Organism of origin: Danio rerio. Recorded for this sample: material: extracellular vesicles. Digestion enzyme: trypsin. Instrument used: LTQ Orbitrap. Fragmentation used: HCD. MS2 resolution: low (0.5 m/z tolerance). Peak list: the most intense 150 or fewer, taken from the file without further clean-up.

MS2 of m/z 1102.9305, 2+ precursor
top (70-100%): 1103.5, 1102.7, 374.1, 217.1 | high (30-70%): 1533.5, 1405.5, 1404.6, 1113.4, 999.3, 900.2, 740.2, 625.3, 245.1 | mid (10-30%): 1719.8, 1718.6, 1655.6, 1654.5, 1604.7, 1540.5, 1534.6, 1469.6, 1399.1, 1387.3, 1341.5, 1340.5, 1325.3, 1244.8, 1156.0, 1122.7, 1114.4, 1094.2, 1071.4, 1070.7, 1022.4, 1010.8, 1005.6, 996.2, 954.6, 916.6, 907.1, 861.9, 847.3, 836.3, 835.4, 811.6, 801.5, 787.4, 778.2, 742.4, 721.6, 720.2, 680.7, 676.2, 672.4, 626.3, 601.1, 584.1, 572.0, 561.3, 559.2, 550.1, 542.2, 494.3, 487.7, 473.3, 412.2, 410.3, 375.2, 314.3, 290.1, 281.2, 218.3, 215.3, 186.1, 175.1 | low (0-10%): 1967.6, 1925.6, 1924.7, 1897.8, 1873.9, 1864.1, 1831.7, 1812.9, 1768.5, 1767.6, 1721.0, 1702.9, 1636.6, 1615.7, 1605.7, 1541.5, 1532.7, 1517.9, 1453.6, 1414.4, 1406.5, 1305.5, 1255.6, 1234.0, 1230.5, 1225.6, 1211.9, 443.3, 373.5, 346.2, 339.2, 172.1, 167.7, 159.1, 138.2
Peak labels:
| m/z | ion |
|---|---|
| 175.1 | y1 |
| 290.1 | y2 |
| 494.3 | y4 |
| 625.3 | y5 |
| 740.2 | y6 |
| 900.2 | y7 |
| 999.3 | y8 |
| 1113.4 | y9 |
| 1404.6 | y11 |
| 1533.5 | y12 |
| 1604.7 | y13 |
| 1718.6 | y14 |
| 1831.7 | y15 |
| 916.6 | y15++ |
| 245.1 | b2 |
| 374.1 | b3 |
| 601.1 | b5 |
| 672.4 | b6 |
| 801.5 | b7 |
| 1305.5 | b11 |
| 584.1 | b5-NH3 |
| 1897.8 | b16-H2O |
| 217.1 | a2 |
| 346.2 | a3 |
| 1094.2 | p-H2O++ |
| 375.2 | b3 iso1 |
| 626.3 | y5 iso1 |
| 1114.4 | y9 iso1 |
| 1405.5 | y11 iso1 |
| 1534.6 | y12 iso1 |
| 1605.7 | y13 iso1 |
Rank 1: MIEINAEC[Carbamidomethyl]MNVC[Carbamidomethyl]DMGM[Oxidation]DR
Assignment confidence: 95%
Competing matches: MIEINAEC[Carbamidomethyl]MNVC[Carbamidomethyl]DM[Oxidation]GMDR, 5%
Molecular formula: C84H141N25O32S6
Precursor error: -1.6 ppm
Backbone bonds with an ion: 14 of 17
From protein: Beta-crystallin B1 (crybb1l1, E7F8M1)
Taxon: Danio rerio